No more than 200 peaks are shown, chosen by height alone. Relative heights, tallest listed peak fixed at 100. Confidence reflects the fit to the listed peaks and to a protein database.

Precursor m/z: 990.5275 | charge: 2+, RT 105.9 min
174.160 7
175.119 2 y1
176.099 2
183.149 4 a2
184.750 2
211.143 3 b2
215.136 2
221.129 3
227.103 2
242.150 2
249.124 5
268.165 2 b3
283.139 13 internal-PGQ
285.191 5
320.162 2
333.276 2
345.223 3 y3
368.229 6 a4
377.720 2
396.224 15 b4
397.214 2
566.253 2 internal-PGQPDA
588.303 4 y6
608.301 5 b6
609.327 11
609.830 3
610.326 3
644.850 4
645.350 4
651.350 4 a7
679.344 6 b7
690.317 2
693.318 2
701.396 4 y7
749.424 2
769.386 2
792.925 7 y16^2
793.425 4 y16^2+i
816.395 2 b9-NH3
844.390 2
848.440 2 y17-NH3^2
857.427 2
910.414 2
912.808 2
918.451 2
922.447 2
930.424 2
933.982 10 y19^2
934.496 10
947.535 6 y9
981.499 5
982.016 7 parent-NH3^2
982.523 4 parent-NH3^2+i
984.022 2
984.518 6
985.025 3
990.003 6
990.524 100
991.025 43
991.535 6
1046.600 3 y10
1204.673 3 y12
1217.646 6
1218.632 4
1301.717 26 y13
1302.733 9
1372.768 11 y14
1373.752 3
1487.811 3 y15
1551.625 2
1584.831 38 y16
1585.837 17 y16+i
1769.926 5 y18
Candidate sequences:
1. LPGQPDAPGTVFVLGGEGLR: 0.99
Modifications: none
Precursor error: -3.6 ppm
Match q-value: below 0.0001
Protein match: Chronophin (Pdxp, A0A3L7I513)
Position in protein: 100-119
Measured neutral mass: 1979.040 Da
Stretches of unproven order: G9-T10, F12-V13, G15-E17, G18-L19

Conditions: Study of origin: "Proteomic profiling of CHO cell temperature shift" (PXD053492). The biological material was derived from Cricetulus griseus. The digestion used trypsin. Spectra were acquired by HCD fragmentation; the instrument was Orbitrap Eclipse.